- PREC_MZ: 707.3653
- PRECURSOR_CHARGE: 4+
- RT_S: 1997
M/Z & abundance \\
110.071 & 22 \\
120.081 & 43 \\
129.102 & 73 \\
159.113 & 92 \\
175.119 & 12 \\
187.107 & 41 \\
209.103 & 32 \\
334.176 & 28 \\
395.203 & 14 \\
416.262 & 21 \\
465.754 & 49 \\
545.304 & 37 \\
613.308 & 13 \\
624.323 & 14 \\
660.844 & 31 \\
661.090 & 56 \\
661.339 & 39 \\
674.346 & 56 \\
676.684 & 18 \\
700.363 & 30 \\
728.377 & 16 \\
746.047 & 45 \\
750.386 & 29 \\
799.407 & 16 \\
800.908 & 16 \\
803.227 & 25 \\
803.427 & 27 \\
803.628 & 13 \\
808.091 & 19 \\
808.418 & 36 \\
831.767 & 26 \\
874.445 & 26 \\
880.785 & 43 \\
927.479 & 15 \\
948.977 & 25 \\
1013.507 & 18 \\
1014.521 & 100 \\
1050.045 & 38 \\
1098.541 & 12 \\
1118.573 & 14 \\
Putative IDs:
  SVFASVHAPWMLRIDADAGKEEVAAR (fairly high)
Monoisotopic mass: 2825.4283 Da; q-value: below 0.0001; From protein: Thymidylate kinase (tmk, B2UN87); Residues: 166-191; Precursor neutral mass: 2825.432 Da; Stretches of unproven order: S1-V2, A4-V6, P9-D17, A18-K20, V23-A25
Peaks accounted for: imm(H) at 110.071 | imm(F) at 120.081 | a2 at 159.113 | y1 at 175.119 | b2 at 187.107 | internal-HA at 209.103 | b3 at 334.176 | internal-ASVH at 395.203 | y4 at 416.262 | y9(2+) at 465.754 | y5 at 545.304 | y24(4+) at 660.844 | y24(4+) isotope at 661.090 | y24(4+) 2nd isotope at 661.339 | y6 at 674.346 | y18(3+) at 676.684 | y19(3+) at 700.363 | b7 at 728.377 | y20(3+) at 746.047 | b8 at 799.407 | y23(3+) at 831.767 | y24(3+) at 880.785 | b17(2+) at 948.977 | y18(2+) at 1014.521 | y19(2+) at 1050.045 | y20(2+) at 1118.573

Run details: Sample: Akkermansia muciniphila ATCC BAA-835. Experimental condition: strain: MucT (ATCC BAA-835); material: cells; medium: basal medium; treatment: vehicle control; time: 21 h. The peptides come from proteins digested with trypsin. Fragmentation: HCD; instrument: Orbitrap Exploris 480.